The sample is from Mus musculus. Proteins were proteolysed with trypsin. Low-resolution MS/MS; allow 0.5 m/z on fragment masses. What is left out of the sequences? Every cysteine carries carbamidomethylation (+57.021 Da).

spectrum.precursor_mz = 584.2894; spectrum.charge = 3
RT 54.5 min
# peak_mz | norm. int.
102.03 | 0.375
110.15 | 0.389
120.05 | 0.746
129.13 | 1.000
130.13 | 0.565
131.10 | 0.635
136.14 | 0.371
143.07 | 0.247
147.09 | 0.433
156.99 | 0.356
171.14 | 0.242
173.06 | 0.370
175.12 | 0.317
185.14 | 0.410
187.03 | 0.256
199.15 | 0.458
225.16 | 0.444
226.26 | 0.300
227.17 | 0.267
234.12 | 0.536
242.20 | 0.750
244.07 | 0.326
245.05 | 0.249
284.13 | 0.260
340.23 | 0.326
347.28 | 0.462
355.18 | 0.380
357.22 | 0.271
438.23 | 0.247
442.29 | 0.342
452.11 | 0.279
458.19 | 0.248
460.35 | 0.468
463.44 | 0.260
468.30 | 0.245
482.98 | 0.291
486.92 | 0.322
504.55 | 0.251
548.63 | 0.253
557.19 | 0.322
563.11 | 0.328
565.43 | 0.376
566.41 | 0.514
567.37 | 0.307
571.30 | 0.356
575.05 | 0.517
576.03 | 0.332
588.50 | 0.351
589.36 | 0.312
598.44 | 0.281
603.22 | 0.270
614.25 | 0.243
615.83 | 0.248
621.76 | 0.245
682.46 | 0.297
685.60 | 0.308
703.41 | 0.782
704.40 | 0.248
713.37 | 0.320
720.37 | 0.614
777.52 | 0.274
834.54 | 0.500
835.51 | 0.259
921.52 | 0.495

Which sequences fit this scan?
1. LQPSSTSESMDQLLSK 99%

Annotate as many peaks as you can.
129.13 = y1-H2O, 147.09 = y1, 234.12 = y2, 242.20 = b2, 347.28 = y3, 460.35 = y4, 588.50 = y5, 614.25 = b6, 703.41 = y6, 704.40 = y6 isotope, 834.54 = y7, 835.51 = y7 isotope, 921.52 = y8

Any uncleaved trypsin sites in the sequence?
Missed cleavages: none.